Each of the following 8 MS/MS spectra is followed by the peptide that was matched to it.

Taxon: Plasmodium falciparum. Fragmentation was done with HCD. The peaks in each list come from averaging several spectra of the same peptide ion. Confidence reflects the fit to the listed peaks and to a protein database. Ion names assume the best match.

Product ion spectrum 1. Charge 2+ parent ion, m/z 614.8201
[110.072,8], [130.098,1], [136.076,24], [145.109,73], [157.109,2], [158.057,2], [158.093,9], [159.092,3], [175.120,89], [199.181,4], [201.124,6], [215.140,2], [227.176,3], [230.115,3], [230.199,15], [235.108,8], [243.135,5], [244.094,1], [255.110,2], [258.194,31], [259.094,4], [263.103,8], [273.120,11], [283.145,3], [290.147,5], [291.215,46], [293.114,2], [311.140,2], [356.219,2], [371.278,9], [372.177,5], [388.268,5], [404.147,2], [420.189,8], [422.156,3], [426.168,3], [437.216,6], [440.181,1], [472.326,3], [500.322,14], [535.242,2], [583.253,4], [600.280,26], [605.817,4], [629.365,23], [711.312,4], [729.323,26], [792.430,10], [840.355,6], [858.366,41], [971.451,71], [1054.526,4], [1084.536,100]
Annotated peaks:
175.120 → y_1 +R
290.147 → y_2 +D
437.216 → y_3 +F
600.280 → y_4 +Y
729.323 → y_5 +E
858.366 → y_6 +E
971.451 → y_7 +I
258.194 → b_1 +(itraq4)-L
371.278 → b_2 +I
500.322 → b_3 +E
629.365 → b_4 +E
792.430 → b_5 +Y
1054.526 → b_7 +FD
157.109 → y_1-H2O
158.093 → y_1-NH3
273.120 → y_2-NH3
420.189 → y_3-NH3
583.253 → y_4-NH3
711.312 → y_5-H2O
840.355 → y_6-H2O
230.199 → a_1
472.326 → a_3
605.817 → prec-H2O^2+
215.140 → internal IE-CO
235.108 → internal FD-CO
243.135 → internal IE
259.094 → internal EE
263.103 → internal FD
283.145 → internal YF-CO
293.114 → internal EY
311.140 → internal YF
372.177 → internal IEE
404.147 → internal EEY-H2O
422.156 → internal EEY
426.168 → internal YFD
440.181 → internal EYF
535.242 → internal IEEY
136.076 → Imm-Y
145.109 → intact tag
Proposed sequence: (itraq4)-LIEEYFDR
Match confidence: 99%
Mods: an iTRAQ 4-plex tag on the N-terminus
Calculated mass: 1227.6257 Da
Order not shown by the fragments: none

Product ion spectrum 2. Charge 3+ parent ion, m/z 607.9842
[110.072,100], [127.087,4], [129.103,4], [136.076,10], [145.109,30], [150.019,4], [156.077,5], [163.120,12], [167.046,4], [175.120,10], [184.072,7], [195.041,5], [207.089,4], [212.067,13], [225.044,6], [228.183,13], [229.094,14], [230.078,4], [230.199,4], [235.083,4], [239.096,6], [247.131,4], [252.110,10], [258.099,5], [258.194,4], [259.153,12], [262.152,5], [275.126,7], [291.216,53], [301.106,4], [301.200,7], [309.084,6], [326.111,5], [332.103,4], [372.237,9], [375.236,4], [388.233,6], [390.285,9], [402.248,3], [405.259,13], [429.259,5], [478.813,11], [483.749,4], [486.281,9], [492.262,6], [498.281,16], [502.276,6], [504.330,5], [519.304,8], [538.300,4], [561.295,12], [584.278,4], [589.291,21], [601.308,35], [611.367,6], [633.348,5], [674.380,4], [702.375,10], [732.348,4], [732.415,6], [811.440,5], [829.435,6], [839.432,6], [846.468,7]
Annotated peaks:
291.216 → y_1 +K(itraq4)
390.285 → y_2 +V
504.330 → y_3 +N
732.415 → y_5 +NN
492.262 → y_7^2+ +HN
258.194 → b_1 +(itraq4)-I
372.237 → b_2 +N
429.259 → b_3 +G
589.291 → b_4 +C(cam)
702.375 → b_5 +I
839.432 → b_6 +H
829.435 → y_6-NH3
483.749 → y_7-NH3^2+
230.199 → a_1
561.295 → a_4
674.380 → a_5
811.440 → a_6
229.094 → internal NN
247.131 → internal HH-CO
252.110 → internal HN
275.126 → internal HH
332.103 → internal NGC(cam)
110.072 → Imm-H
145.109 → intact tag
Proposed sequence: (itraq4)-INGC(cam)IHHNNNNVK(itraq4)
Match confidence: 99%
Mods: an iTRAQ 4-plex tag on the N-terminus, carbamidomethylation on C4 and an iTRAQ 4-plex tag on K13
Calculated mass: 1820.9308 Da
Order not shown by the fragments: H7-N8

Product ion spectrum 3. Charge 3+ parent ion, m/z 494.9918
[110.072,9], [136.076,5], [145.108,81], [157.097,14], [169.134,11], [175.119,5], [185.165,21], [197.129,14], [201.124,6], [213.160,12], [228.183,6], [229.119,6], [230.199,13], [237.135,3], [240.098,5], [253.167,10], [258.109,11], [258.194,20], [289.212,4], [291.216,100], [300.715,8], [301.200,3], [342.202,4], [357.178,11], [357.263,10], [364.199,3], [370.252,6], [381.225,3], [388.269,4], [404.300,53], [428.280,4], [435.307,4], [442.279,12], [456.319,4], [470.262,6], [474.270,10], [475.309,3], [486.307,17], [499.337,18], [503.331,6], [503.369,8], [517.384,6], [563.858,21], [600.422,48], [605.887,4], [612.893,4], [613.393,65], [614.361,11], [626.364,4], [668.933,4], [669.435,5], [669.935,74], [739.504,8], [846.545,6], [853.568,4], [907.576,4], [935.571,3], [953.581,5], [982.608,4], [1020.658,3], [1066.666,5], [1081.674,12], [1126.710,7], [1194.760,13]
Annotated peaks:
291.216 → y_1 +K(itraq4)
404.300 → y_2 +I
503.369 → y_3 +V
600.422 → y_4 +P
300.715 → y_4^2+
435.307 → y_6^2+ +IR
499.337 → y_7^2+ +Q
1126.710 → y_8 +E
563.858 → y_8^2+
613.393 → y_9^2+ +V
258.194 → b_1 +(itraq4)-I
357.263 → b_2 +V
486.307 → b_3 +E
614.361 → b_4 +Q
442.279 → b_6^2+ +IR
370.252 → y_5-NH3^2+
230.199 → a_1
169.134 → internal PV-CO
185.165 → internal VI-CO
197.129 → internal PV
201.124 → internal VE-CO
213.160 → internal VI
229.119 → internal VE
240.098 → internal EQ-H2O
258.109 → internal EQ
357.178 → internal VEQ
470.262 → internal VEQI
145.108 → intact tag
Proposed sequence: (itraq4)-IVEQIRPVIK(itraq4)
Match confidence: 99%
Mods: an iTRAQ 4-plex tag on the N-terminus and an iTRAQ 4-plex tag on K10
Calculated mass: 1481.9537 Da
Order not shown by the fragments: I5-R6

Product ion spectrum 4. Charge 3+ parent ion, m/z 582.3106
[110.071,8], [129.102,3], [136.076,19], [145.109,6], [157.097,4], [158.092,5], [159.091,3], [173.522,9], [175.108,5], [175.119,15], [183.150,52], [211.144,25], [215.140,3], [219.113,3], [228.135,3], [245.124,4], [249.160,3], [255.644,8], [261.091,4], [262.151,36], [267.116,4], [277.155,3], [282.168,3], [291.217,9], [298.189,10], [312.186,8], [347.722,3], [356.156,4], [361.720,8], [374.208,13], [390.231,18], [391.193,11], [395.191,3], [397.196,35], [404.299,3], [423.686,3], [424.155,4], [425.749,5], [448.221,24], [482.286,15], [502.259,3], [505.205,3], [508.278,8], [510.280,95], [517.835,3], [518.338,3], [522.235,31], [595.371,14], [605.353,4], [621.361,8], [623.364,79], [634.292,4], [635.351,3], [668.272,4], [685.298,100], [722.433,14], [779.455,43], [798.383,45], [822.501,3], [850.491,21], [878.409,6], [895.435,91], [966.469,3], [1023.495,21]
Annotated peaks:
175.119 → y_1 +R
262.151 → y_2 +S
391.193 → y_3 +E
522.235 → y_4 +M
685.298 → y_5 +Y
798.383 → y_6 +L
895.435 → y_7 +P
448.221 → y_7^2+
966.469 → y_8 +A
1023.495 → y_9 +G
282.168 → b_1 +(itraq4)-H
397.196 → b_2 +D
510.280 → b_3 +L
255.644 → b_3^2+
623.364 → b_4 +L
312.186 → b_4^2+
722.433 → b_5 +V
361.720 → b_5^2+
779.455 → b_6 +G
390.231 → b_6^2+
850.491 → b_7 +A
425.749 → b_7^2+
158.092 → y_1-NH3
245.124 → y_2-NH3
505.205 → y_4-NH3
668.272 → y_5-NH3
878.409 → y_7-NH3
605.353 → b_4-H2O
482.286 → a_3
595.371 → a_4
822.501 → a_7
129.102 → internal VG-CO
157.097 → internal VG
183.150 → internal PL-CO
211.144 → internal PL
228.135 → internal VGA
249.160 → internal LY-CO
261.091 → internal ME
277.155 → internal LY
374.208 → internal PLY
424.155 → internal YME
634.292 → internal PLYME
110.071 → Imm-H
136.076 → Imm-Y
145.109 → intact tag
Proposed sequence: (itraq4)-HDLLVGAPLYMESR
Match confidence: 99%
Mods: an iTRAQ 4-plex tag on the N-terminus
Calculated mass: 1743.9100 Da
Order not shown by the fragments: none

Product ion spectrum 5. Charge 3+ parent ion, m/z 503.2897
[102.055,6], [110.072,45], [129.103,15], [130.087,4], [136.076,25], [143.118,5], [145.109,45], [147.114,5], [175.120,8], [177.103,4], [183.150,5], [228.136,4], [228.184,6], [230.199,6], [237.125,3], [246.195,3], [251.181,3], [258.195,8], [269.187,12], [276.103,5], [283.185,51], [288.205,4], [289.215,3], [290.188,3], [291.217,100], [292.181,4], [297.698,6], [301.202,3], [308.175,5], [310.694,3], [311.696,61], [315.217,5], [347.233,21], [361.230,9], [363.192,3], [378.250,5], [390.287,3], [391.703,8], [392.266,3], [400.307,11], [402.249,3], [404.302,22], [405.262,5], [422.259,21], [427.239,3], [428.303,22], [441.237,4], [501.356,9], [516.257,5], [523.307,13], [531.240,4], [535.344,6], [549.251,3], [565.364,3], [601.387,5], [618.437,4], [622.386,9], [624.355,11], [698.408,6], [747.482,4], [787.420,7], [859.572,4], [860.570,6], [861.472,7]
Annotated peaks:
291.217 → y_1 +K(itraq4)
422.259 → y_2 +M
523.307 → y_3 +T
624.355 → y_4 +T
787.420 → y_5 +Y
258.195 → b_1 +(itraq4)-L
315.217 → b_2 +G
428.303 → b_3 +I
565.364 → b_4 +H
283.185 → b_4^2+
622.386 → b_5 +G
311.696 → b_5^2+
361.230 → b_6^2+ +V
230.199 → a_1
400.307 → a_3
308.175 → internal GIH
110.072 → Imm-H
136.076 → Imm-Y
145.109 → intact tag
Proposed sequence: (itraq4)-LGIHGVYTTMK(itraq4)
Match confidence: 99%
Mods: an iTRAQ 4-plex tag on the N-terminus and an iTRAQ 4-plex tag on K11
Calculated mass: 1506.8472 Da
Order not shown by the fragments: none

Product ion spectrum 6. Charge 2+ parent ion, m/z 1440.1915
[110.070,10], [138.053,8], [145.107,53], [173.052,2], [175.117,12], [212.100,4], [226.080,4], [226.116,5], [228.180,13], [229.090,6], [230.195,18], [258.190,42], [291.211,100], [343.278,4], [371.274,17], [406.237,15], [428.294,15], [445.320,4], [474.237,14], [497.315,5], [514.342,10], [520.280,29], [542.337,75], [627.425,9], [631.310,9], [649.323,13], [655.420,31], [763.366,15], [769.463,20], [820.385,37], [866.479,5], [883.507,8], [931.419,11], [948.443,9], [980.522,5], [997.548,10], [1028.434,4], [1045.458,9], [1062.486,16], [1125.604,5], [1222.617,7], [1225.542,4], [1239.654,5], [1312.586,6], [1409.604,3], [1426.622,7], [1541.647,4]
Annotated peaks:
291.211 → y_1 +K(itraq4)
406.237 → y_2 +D
520.280 → y_3 +N
649.323 → y_4 +E
763.366 → y_5 +N
820.385 → y_6 +G
948.443 → y_7 +Q
1062.486 → y_8 +N
1225.542 → y_9 +Y
1312.586 → y_10 +S
1426.622 → y_11 +N
1541.647 → y_12 +D
258.190 → b_1 +(itraq4)-L
371.274 → b_2 +I
428.294 → b_3 +G
542.337 → b_4 +N
655.420 → b_5 +L
769.463 → b_6 +N
883.507 → b_7 +N
997.548 → b_8 +N
1125.604 → b_9 +Q
1239.654 → b_10 +N
631.310 → y_4-H2O
931.419 → y_7-NH3
1045.458 → y_8-NH3
1409.604 → y_11-NH3
866.479 → b_7-NH3
980.522 → b_8-NH3
1222.617 → b_10-NH3
230.195 → a_1
343.278 → a_2
514.342 → a_4
627.425 → a_5
229.090 → internal NN
145.107 → intact tag
Proposed sequence: (itraq4)-LIGNLNNNQNVDNSYNQGNENDK(itraq4)
Match confidence: 99%
Mods: an iTRAQ 4-plex tag on the N-terminus and an iTRAQ 4-plex tag on K23
Calculated mass: 2878.3685 Da
Order not shown by the fragments: none

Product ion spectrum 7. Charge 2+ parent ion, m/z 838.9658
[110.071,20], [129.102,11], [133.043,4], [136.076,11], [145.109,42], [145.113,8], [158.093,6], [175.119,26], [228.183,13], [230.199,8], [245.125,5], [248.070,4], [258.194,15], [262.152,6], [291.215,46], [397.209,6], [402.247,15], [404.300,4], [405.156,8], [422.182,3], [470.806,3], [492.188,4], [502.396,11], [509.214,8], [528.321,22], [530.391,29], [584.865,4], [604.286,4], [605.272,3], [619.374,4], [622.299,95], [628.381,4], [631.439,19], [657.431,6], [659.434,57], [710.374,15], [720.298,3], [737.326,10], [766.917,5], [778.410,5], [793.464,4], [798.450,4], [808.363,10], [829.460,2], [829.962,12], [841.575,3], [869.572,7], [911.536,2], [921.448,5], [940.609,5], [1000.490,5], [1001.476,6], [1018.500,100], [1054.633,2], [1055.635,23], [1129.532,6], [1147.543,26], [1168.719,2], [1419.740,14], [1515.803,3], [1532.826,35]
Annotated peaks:
175.119 → y_1 +R
262.152 → y_2 +S
422.182 → y_3 +C(cam)
509.214 → y_4 +S
622.299 → y_5 +L
737.326 → y_6 +D
808.363 → y_7 +A
921.448 → y_8 +L
1018.500 → y_9 +P
1147.543 → y_10 +E
1419.740 → y_11 +K(itraq4)
710.374 → y_11^2+
258.194 → b_1 +(itraq4)-L
530.391 → b_2 +K(itraq4)
659.434 → b_3 +E
869.572 → b_5 +PL
940.609 → b_6 +A
470.806 → b_6^2+
1055.635 → b_7 +D
528.321 → b_7^2+
1168.719 → b_8 +L
584.865 → b_8^2+
628.381 → b_9^2+ +S
158.093 → y_1-NH3
245.125 → y_2-NH3
405.156 → y_3-NH3
492.188 → y_4-NH3
604.286 → y_5-H2O
605.272 → y_5-NH3
720.298 → y_6-NH3
1000.490 → y_9-H2O
1001.476 → y_9-NH3
1129.532 → y_10-H2O
619.374 → b_9-H2O^2+
230.199 → a_1
502.396 → a_2
631.439 → a_3
841.575 → a_5
829.962 → prec-H2O^2+
248.070 → internal SC(cam)
397.209 → internal PLAD
402.247 → internal K(itraq4)E
133.043 → Imm-C(cam)
145.109 → intact tag
Proposed sequence: (itraq4)-LK(itraq4)EPLADLSC(cam)SR
Match confidence: 99%
Mods: an iTRAQ 4-plex tag on the N-terminus, an iTRAQ 4-plex tag on K2 and carbamidomethylation on C10
Calculated mass: 1675.9171 Da
Order not shown by the fragments: none

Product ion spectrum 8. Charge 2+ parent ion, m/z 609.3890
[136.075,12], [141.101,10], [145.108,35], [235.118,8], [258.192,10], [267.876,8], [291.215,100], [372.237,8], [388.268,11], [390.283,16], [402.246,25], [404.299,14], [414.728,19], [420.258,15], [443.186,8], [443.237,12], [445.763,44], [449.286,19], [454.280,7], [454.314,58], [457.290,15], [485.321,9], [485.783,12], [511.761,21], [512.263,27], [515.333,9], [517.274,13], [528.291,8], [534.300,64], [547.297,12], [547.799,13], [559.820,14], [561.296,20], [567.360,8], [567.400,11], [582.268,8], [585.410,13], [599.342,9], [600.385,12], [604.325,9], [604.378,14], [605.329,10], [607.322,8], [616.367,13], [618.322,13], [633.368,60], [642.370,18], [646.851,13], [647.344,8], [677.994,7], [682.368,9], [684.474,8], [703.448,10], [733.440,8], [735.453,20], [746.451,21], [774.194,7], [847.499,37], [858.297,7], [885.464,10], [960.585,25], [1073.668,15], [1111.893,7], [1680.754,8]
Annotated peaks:
291.215 → y_1 +K(itraq4)
420.258 → y_2 +E
534.300 → y_3 +N
633.368 → y_4 +V
746.451 → y_5 +L
847.499 → y_6 +T
960.585 → y_7 +L
258.192 → b_1 +(itraq4)-L
585.410 → b_4 +LTL
684.474 → b_5 +V
402.246 → y_2-H2O
517.274 → y_3-NH3
454.314 → b_3-H2O
567.400 → b_4-H2O
600.385 → prec-H2O^2+
145.108 → intact tag
Proposed sequence: (itraq4)-LLTLVNEK(itraq4)
Match confidence: 99%
Mods: an iTRAQ 4-plex tag on the N-terminus and an iTRAQ 4-plex tag on K8
Calculated mass: 1216.7635 Da
Order not shown by the fragments: none